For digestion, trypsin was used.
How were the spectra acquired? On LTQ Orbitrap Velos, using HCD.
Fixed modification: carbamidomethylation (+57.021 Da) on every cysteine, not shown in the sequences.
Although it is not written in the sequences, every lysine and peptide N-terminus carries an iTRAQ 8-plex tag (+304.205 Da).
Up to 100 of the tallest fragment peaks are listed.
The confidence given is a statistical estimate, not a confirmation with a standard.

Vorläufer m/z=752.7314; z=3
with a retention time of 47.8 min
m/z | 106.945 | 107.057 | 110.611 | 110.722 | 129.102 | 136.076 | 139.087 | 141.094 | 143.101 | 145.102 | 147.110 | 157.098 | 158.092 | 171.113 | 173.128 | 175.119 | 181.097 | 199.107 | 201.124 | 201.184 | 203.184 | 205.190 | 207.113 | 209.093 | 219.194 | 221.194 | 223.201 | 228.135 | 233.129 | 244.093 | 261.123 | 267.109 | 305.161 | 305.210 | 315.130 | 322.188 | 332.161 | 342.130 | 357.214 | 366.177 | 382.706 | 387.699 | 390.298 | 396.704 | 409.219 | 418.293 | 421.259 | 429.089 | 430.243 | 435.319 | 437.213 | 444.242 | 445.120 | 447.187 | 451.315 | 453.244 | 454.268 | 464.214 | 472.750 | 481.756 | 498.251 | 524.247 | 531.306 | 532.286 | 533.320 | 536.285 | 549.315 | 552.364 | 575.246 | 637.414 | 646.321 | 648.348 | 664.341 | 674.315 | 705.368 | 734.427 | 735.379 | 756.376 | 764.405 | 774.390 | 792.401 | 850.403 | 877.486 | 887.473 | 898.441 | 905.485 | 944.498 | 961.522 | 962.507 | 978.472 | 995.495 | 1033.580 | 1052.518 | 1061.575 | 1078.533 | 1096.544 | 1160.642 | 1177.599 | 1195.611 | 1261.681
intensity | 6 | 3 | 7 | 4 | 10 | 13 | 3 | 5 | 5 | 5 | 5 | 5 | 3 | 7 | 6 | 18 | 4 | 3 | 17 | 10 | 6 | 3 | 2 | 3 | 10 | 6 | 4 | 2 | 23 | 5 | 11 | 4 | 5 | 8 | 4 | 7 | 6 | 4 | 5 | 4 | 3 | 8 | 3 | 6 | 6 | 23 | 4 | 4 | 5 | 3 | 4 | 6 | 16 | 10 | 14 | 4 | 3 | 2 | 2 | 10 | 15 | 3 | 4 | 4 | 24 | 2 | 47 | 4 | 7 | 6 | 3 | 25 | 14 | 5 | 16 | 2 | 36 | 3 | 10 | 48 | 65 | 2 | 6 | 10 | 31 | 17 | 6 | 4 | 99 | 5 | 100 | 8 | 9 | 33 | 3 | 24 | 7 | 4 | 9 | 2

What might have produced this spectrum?
LDDGSIGVVTPYADQVFR - 0.99

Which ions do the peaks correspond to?
995.495 y8+, 962.507 b7+, 792.401 b5+, 774.390 b5-H2O+, 549.315 y4+, 735.379 y6+, 1061.575 b8+, 898.441 y7+, 648.348 b3+, 1096.544 y9+, 533.320 b2+, 418.293 b1+, 233.129 internal PY-CO, 175.119 y1+, 201.124 internal SI, 905.485 b6+, 705.368 b4+, 498.251 y8++, 664.341 y5+, 136.076 imm. Y, 261.123 internal PY, 129.102 internal GV-CO, 887.473 b6-H2O+, 764.405 a5+, 447.187 internal PYAD, 1195.611 y10+, 1033.580 a8+, 305.210 intact tag, 575.246 internal PYADQ, 171.113 internal IG, 1160.642 b9+, 322.188 y2+, 332.161 internal PYA, 944.498 b7-H2O+, 877.486 a6+, 173.128 internal SI-CO, 244.093 internal DQ, 305.161 y2-NH3+, 357.214 internal SIGV, 674.315 internal PYADQV, 978.472 y8-NH3+, 157.098 internal GV, 181.097 internal TP-H2O, 1177.599 y10-H2O+, 531.306 y4-H2O+, 315.130 internal ADQ, 532.286 y4-NH3+, 421.259 y3+, 390.298 a1+, 646.321 y5-H2O+, 158.092 y1-NH3+, 199.107 internal TP, 1078.533 y9-H2O+, 1261.681 b10+, 228.135 internal QV

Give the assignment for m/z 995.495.
That peak, m/z 995.495, is y8+: the last 8 residues (PYADQVFR), charge 1+.

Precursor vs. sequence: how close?
m/z calculated: 752.7320. Resulting error: -0.8 ppm.

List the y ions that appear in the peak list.
y1, y2, y3, y4, y5, y6, y7, y8, y9 and y10.